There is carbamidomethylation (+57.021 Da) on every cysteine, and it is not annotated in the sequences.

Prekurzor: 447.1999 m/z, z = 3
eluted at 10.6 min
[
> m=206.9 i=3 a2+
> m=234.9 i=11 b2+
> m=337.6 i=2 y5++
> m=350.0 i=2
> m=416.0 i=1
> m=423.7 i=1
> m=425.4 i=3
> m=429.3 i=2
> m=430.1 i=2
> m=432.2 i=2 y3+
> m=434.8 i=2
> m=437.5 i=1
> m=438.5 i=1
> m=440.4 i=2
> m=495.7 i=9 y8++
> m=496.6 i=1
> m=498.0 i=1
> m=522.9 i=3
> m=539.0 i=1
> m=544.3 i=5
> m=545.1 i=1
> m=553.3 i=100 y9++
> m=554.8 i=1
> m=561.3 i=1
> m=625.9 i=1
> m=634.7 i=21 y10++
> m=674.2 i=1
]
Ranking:
* AM(+31.99)DSNDLEKER: 90%
Formula: C51H86N16O24S
Calculated mass: 1338.5722 Da
Matched intensity: 81%
Species: Trichococcus patagoniensis
Order taken from the database: S4-D6, L7-E8, K9-R11

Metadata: Source species: Trichococcus patagoniensis. Proteolysis: trypsin. Instrument: LTQ Orbitrap (fragmentation by CID). Low-resolution MS/MS; allow 0.5 m/z on fragment masses.